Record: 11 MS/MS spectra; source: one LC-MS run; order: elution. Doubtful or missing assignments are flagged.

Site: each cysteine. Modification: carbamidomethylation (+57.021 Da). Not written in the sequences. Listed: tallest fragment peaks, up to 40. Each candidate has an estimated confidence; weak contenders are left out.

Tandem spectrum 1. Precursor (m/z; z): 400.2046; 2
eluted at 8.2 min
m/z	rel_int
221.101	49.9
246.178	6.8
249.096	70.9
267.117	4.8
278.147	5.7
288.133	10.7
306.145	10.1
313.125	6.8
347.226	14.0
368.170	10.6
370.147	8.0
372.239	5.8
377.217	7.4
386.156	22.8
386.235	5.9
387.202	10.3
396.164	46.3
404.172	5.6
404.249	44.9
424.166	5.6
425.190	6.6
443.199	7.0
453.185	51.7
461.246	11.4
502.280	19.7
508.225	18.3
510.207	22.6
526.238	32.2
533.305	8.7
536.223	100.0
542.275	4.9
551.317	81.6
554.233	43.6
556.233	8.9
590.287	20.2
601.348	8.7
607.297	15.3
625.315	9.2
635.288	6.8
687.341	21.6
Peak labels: 221.101: a2 | 246.178: y2 | 249.096: b2 | 288.133: int. FGT-H2O | 306.145: int. FGT | 347.226: y3 | 368.170: a3 | 386.235: y4-H2O | 396.164: b3 | 404.249: y4 | 425.190: a4 | 443.199: int. HFGT | 453.185: b4 | 526.238: a5 | 533.305: y5-H2O | 536.223: b5-H2O | 551.317: y5 | 554.233: b5 | 635.288: b6-H2O
Possible sequences: {"(pyro)-EHFGTVK": "55%", "something unlisted": "45%"}

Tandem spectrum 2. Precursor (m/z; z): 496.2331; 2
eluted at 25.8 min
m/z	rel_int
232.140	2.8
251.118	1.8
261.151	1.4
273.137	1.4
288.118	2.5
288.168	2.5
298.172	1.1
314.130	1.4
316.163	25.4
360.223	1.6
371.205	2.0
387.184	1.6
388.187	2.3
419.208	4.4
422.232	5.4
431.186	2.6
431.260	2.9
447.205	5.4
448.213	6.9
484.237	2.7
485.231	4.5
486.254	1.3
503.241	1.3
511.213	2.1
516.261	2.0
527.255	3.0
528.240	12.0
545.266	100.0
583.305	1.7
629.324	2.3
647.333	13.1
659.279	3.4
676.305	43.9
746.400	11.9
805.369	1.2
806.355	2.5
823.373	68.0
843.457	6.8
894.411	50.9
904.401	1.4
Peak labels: 232.140: y2 | 273.137: y5^2 | 288.168: a3 | 316.163: b3 | 419.208: a4 | 431.186: y4-NH3 | 447.205: b4 | 448.213: y4 | 527.255: y5-H2O | 528.240: y5-NH3 | 545.266: y5 | 659.279: y6-NH3 | 676.305: y6 | 805.369: y7-H2O | 823.373: y7 | 894.411: y8
Possible sequences: {"PAFMPSEGR": "99%"}

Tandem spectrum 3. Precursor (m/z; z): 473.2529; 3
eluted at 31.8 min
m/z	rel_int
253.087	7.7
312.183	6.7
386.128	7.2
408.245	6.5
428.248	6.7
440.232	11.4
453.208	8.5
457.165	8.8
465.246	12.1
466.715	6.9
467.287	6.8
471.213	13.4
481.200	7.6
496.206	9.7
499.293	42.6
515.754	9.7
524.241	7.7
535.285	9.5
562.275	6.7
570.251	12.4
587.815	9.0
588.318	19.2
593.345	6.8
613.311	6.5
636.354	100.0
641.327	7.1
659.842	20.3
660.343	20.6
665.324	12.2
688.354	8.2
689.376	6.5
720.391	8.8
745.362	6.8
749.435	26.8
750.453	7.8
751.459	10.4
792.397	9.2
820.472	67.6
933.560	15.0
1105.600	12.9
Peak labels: 440.232: y13^3 | 467.287: y8^2 | 499.293: y4 | 587.815: y11^2 | 613.311: b13-H2O^2 | 636.354: y5 | 659.842: y13^2 | 660.343: y13^2 M+1 | 749.435: y6 | 820.472: y7 | 933.560: y8 | 1105.600: y10
Possible sequences: {"VGSS(-h2o)GDIALHINPR": "75%", "VGSSGD(-h2o)IALHINPR": "10%", "VGS(-h2o)SGDIALHINPR": "5%"}
Positional isomers that this scan does not fully resolve.

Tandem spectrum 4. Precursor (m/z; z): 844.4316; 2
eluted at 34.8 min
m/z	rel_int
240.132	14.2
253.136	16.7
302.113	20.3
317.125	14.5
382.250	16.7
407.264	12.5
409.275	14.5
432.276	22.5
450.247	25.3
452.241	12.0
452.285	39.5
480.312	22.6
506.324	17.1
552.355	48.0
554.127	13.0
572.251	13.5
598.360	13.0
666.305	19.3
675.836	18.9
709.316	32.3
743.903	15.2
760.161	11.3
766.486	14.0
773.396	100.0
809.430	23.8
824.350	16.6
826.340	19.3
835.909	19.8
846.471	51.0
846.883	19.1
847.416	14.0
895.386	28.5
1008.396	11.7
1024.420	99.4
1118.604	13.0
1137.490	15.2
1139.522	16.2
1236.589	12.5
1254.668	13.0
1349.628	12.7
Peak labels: 240.132: b3 | 452.285: b5 | 572.251: y4 | 709.316: y5 | 773.396: y13^2 | 824.350: y6 | 835.909: precursor-NH3^2 | 895.386: y7 | 1024.420: y8 | 1137.490: y9 | 1236.589: y10
Possible sequences: {"AAPVLVIEADHHMER": "99%"}

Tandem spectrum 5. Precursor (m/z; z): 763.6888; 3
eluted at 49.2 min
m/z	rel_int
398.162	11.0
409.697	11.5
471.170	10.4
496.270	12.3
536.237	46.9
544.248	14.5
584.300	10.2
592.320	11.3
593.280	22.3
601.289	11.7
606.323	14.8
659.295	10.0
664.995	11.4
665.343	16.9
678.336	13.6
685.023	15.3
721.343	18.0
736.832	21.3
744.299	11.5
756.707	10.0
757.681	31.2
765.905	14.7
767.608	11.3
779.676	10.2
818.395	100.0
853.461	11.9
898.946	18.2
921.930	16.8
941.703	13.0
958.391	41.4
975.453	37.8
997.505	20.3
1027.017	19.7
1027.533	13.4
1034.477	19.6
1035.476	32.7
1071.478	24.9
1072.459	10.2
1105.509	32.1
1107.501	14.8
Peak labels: 409.697: y8^2 | 536.237: b9^2 | 544.248: y11-H2O^2 | 601.289: y12-NH3^2 | 606.323: y6 | 721.343: y7 | 757.681: precursor-H2O^3 | 818.395: y8 | 958.391: b8 | 1034.477: y10 | 1071.478: b9 | 1105.509: y11
Possible sequences: {"HEFEEATNLLADTPDAATTSR": "90%"}

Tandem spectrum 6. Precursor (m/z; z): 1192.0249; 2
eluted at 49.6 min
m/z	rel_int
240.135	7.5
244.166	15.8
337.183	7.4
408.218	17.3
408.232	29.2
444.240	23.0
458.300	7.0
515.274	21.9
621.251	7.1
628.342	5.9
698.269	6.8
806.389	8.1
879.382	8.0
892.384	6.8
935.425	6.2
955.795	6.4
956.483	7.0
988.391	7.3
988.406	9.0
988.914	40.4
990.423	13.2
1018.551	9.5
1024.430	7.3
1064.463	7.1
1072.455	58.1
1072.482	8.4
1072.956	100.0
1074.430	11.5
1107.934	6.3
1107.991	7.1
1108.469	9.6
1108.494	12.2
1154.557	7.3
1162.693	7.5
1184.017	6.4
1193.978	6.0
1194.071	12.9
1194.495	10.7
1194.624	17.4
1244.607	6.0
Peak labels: 240.135: b3 | 244.166: y2 | 337.183: b4 | 408.218: b5 | 444.240: y4 | 515.274: y5 | 892.384: b9 | 956.483: y9 | 988.406: y17^2 | 1072.455: y19^2 | 1072.956: y19^2 M+1 | 1107.991: y20^2 | 1108.494: y20^2 M+1
Possible sequences: {"(+26)-AAAPAPEEEMDECEQALAAEPK": "35%", "something unlisted": "65%"}

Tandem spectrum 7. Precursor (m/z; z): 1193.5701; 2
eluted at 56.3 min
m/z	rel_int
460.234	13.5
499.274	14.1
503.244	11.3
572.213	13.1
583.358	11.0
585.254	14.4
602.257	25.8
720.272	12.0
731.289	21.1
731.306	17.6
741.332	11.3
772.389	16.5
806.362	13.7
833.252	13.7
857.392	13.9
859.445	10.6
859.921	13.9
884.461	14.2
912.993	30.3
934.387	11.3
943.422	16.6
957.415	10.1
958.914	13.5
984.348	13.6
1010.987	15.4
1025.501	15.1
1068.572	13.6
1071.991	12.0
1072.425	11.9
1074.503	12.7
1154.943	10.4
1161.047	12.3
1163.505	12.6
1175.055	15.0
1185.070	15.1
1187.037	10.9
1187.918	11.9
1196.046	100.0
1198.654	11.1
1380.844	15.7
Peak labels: 602.257: b5 | 731.306: b6 | 884.461: y8 | 957.415: b8 | 1068.572: y10 | 1072.425: b9 | 1185.070: precursor-NH3^2
Possible sequences: {"MLQNDEPEDFVIATGEVHSVR": "80%", "something unlisted": "20%"}

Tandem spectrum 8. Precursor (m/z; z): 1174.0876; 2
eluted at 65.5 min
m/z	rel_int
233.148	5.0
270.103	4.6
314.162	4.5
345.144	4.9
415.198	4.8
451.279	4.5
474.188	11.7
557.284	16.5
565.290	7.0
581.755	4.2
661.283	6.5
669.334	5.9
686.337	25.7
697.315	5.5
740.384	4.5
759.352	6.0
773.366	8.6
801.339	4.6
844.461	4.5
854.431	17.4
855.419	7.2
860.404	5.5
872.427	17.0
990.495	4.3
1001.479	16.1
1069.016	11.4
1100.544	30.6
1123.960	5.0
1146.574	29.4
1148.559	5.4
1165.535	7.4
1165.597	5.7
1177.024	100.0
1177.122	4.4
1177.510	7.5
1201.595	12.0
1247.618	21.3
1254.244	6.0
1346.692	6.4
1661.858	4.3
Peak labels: 557.284: b6 | 565.290: y5 | 686.337: b7 | 697.315: int. PENLQD | 773.366: b8 | 854.431: b9-H2O | 872.427: b9 | 1001.479: b10 | 1100.544: b11 | 1146.574: y10 | 1201.595: b12 | 1247.618: y11 | 1346.692: y12 | 1661.858: y15
Possible sequences: {"IVSGEAESVEVTPENLQDFVGK": "90%"}

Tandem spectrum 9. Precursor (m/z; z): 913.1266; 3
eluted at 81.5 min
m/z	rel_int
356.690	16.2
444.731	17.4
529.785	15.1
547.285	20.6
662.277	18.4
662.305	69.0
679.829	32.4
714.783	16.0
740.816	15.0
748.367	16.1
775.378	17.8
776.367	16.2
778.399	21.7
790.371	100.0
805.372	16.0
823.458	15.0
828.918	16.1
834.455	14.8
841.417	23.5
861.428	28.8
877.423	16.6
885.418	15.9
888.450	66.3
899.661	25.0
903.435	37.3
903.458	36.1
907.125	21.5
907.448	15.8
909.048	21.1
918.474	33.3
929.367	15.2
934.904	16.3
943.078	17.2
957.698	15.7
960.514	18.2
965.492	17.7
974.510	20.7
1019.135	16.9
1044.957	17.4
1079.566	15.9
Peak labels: 444.731: b7^2 | 529.785: b9^2 | 547.285: y5 | 662.277: b5 | 662.305: y6 | 679.829: b12^2 | 775.378: b6 | 790.371: y7 | 861.428: b15^2 | 888.450: b7 | 903.458: y8 | 907.125: precursor-H2O^3 | 907.448: precursor-NH3^3 | 965.492: b17-H2O^2 | 974.510: b17^2
Possible sequences: {"RN(deam)DFQLIGIQDGYLSLLQDSGEVR": "70%", "RNDFQ(deam)LIGIQDGYLSLLQDSGEVR": "15%", "something unlisted": "15%"}
Positional isomers that this scan does not fully resolve.

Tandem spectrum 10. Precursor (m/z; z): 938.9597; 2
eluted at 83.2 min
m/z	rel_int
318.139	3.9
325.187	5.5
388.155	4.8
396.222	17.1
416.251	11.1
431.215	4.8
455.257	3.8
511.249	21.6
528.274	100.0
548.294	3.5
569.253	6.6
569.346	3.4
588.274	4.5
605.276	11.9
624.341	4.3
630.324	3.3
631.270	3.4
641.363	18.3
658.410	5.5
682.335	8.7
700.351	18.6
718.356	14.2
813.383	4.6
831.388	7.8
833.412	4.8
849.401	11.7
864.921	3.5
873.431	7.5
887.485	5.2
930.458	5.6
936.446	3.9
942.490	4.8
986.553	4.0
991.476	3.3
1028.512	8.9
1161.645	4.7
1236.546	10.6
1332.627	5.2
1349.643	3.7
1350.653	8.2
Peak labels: 318.139: y3 | 325.187: int. PLN | 396.222: int. PLNA | 431.215: int. DTTL | 511.249: y5-NH3 | 528.274: y5 | 605.276: b6 | 624.341: y6-NH3 | 641.363: y6 | 700.351: b7-H2O | 718.356: b7 | 831.388: b8-H2O | 849.401: b8 | 930.458: precursor-NH3^2 | 936.446: b9 | 1028.512: y9 | 1236.546: b11 | 1332.627: b12-NH3 | 1349.643: b12
Possible sequences: {"LSSDTTLMSNWLPLNAN": "90%"}

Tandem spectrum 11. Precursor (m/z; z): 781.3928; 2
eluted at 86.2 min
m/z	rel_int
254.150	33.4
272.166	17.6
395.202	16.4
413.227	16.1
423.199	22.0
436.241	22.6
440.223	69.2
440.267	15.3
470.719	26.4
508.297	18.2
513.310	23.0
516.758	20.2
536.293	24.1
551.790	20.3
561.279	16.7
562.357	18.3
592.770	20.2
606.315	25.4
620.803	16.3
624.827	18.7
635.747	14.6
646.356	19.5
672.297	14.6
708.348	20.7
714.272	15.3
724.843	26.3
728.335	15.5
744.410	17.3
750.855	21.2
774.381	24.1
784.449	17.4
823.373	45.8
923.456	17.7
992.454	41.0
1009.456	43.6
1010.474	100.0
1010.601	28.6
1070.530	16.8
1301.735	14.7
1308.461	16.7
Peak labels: 254.150: b2 | 423.199: b3-NH3 | 440.223: b3 | 536.293: b4-NH3 | 561.279: y4 | 708.348: y5 | 823.373: y6 | 992.454: y8-NH3
Possible sequences: {"(+26)-LNWLSVDFNNWK": "85%", "something unlisted": "15%"}

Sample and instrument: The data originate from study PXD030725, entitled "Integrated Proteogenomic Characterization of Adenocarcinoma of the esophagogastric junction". The sample was sourced from Homo sapiens. Tissue ground under liquid nitrogen, lysed, TCA precipitated, trypsin digested; phosphopeptides enriched by IMAC; nanoElute reversed-phase gradient, timsTOF Pro in PASEF mode. Conditions of this sample: material: esophagogastric junction tissue. Protease for the digest: trypsin.